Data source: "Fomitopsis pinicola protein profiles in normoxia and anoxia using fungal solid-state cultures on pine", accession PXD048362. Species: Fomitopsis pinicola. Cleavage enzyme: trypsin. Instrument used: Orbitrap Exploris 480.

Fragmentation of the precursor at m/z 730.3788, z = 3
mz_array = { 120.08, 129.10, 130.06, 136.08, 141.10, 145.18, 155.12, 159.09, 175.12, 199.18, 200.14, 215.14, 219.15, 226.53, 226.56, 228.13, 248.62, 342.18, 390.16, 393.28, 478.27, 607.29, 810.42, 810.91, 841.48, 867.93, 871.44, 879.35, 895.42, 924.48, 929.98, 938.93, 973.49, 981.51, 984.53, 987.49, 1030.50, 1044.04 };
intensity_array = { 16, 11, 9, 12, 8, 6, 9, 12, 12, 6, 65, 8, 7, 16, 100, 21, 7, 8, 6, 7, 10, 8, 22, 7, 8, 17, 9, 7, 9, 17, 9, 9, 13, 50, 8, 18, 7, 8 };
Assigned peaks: 120.08 is immonium F, 136.08 is immonium Y, 159.09 is immonium W, 175.12 is y1, 200.14 is a2, 228.13 is b2, 342.18 is b3, 810.42 is y12++, 841.48 is y6, 867.93 is y13++, 924.48 is y14++, 981.51 is y15++
Peptide: NINLDVQHWLDRFYLSR, probability 90%
Mass error: -1.5 ppm
Intensity explained: 45%
Precursor neutral mass: 2188.115 Da